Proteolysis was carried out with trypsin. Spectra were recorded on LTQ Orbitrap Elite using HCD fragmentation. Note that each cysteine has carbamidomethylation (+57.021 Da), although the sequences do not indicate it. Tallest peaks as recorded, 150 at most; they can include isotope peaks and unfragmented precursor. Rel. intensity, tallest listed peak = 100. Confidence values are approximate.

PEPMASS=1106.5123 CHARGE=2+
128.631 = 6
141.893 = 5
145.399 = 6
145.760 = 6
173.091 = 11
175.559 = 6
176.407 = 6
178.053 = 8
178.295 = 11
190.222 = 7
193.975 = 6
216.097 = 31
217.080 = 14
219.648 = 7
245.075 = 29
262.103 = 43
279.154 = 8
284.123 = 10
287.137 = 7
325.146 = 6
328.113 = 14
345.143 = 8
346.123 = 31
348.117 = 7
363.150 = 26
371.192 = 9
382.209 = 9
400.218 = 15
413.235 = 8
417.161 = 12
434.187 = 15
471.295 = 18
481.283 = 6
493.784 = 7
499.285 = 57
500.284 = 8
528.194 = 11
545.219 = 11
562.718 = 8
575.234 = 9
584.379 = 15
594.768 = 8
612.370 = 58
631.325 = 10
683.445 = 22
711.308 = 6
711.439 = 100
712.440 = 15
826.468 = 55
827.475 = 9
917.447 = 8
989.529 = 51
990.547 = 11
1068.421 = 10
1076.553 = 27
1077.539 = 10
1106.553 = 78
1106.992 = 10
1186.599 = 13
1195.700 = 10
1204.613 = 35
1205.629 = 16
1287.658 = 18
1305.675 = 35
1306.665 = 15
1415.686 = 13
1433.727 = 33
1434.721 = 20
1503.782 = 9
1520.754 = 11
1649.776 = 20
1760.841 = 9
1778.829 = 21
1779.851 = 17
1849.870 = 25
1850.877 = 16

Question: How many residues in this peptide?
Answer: Residue count: 20.

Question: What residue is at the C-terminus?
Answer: E (glutamate).

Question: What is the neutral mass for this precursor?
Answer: 2211.010 Da, calculated as (m/z − 1.00728) × 2.

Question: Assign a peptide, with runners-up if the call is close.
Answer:
* KAAEVLVDYSQTQSEEATNE (confidence 0.99)

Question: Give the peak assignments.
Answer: 711.439 b(7) | 612.370 b(6) | 499.285 b(5) | 826.468 b(8) | 989.529 b(9) | 262.103 y(2) | 1204.613 b(11) | 1305.675 b(12) | 1433.727 b(13) | 346.123 y(3)-NH3 | 216.097 internal-SQ | 245.075 y(2)-NH3 | 1076.553 b(10) | 363.150 y(3) | 1849.870 b(17) | 683.445 a(7) | 1778.829 b(16) | 1434.721 b(13) 13C | 1649.776 b(15) | 1287.658 b(12)-H2O | 1850.877 b(17) 13C | 712.440 b(7) 13C | 400.218 b(4) | 434.187 y(4) | 217.080 internal-SE | 1186.599 b(11)-H2O | 417.161 y(4)-NH3 | 1520.754 b(14) | 545.219 y(5)-H2O | 173.091 internal-AT | 371.192 internal-AAEV | 1760.841 b(16)-H2O | 827.475 b(8) 13C | 382.209 b(4)-H2O | 345.143 y(3)-H2O | 500.284 b(5) 13C | 413.235 internal-AEVL | 287.137 internal-ATN | 481.283 b(5)-H2O

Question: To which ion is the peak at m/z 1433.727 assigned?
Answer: The ion b(13) accounts for m/z 1433.727: the first 13 residues (KAAEVLVDYSQTQ), charge 1+.